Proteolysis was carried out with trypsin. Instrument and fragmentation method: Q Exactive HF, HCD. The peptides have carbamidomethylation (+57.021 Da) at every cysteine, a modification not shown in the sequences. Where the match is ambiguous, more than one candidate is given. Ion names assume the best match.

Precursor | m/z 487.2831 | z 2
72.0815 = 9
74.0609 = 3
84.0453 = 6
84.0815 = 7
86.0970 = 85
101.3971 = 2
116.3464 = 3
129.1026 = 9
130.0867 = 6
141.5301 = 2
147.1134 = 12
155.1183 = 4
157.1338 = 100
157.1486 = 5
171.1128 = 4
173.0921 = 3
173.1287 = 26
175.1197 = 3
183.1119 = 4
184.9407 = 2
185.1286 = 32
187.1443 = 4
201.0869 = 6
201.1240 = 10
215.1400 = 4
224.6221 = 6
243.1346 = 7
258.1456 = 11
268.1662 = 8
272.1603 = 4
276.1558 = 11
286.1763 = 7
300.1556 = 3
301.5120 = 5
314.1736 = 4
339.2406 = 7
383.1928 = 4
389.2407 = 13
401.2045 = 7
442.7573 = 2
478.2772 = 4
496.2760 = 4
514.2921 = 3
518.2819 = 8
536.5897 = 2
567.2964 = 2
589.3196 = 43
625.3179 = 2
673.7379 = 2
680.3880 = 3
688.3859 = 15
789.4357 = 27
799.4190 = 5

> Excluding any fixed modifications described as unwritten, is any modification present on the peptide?
No reportable modification.

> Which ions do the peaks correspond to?
y1 at 147.1134; y2 at 276.1558; y3 at 389.2407; y4 at 518.2819; y5 at 589.3196; y6 at 688.3859; y7 at 789.4357; b2 at 185.1286; b3 at 286.1763; y1-H2O at 129.1026; y1-NH3 at 130.0867; y2-H2O at 258.1456; y8-H2O²⁺ at 442.7573; b3-H2O at 268.1662; a2 at 157.1338; precursor-H2O²⁺ at 478.2772; internal VA at 171.1128; internal AE-CO at 173.0921; internal TV-CO at 173.1287; internal TV-H2O at 183.1119; internal LT-CO at 187.1443; internal AE at 201.0869; internal TV at 201.1240; internal LT at 215.1400; internal EL at 243.1346; internal TVA at 272.1603; internal VAE at 300.1556; internal AEL at 314.1736; internal TVAE at 401.2045; imm V at 72.0815; imm T at 74.0609; imm E-H2O at 84.0453; imm K-NH3 at 84.0815; imm L/I at 86.0970

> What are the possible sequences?
ALTVAELEK
How sure: firm

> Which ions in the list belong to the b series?
b2 and b3.

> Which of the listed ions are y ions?
y1, y2, y3, y4, y5, y6 and y7.

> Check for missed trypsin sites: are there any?
None.

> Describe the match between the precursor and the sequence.
Against the calculated m/z of 487.2819, the error is +2.6 ppm.